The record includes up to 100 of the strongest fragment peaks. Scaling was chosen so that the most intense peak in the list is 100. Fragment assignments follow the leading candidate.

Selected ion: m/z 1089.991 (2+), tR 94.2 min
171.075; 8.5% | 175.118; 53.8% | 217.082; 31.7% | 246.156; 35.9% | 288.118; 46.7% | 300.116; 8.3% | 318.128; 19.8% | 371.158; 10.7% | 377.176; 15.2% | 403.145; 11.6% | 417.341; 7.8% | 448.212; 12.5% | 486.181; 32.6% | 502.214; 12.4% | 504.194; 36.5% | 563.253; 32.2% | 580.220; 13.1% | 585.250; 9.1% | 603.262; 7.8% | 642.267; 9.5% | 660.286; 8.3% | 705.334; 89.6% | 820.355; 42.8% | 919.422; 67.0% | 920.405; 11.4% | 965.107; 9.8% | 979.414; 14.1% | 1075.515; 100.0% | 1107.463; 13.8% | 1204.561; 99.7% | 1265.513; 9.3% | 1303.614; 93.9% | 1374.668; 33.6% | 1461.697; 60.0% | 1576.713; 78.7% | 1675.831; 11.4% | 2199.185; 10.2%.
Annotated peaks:
175.118: y1
217.082: b2
288.118: internal DTA
300.116: b3-H2O
318.128: b3
371.158: b4-H2O
377.176: y3
403.145: internal DTAD
486.181: b5-H2O
504.194: b5
563.253: y4
585.250: b6-H2O
603.262: b6
705.334: y6
820.355: y7
919.422: y8
1075.515: y10
1204.561: y11
1303.614: y12
1374.668: y13
1461.697: y14
1576.713: y15
Candidates: {"TDTADVDSAVEGVVDAAWSDR": 0.99}
Calculated mass: 2177.9713 Da; Share of listed intensity explained: 84%; Bonds covered: 15 of 20; From protein: Aldehyde dehydrogenase family 16 member A1 (ALDH16A1, Q8IZ83); Position in protein: 282-302; Species: Homo sapiens; Precursor neutral mass: 2177.967 Da; Residues whose order the peaks leave open: T1-D2, A4-D5, G12-V13, S19-D20

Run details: This sample is of Homo sapiens origin. Recorded for this sample: clinical group: rheumatoid arthritis; material: CD56+ NK cells; method: LC-MS/MS Q Exactive. The technique used to fragment the peptides was HCD.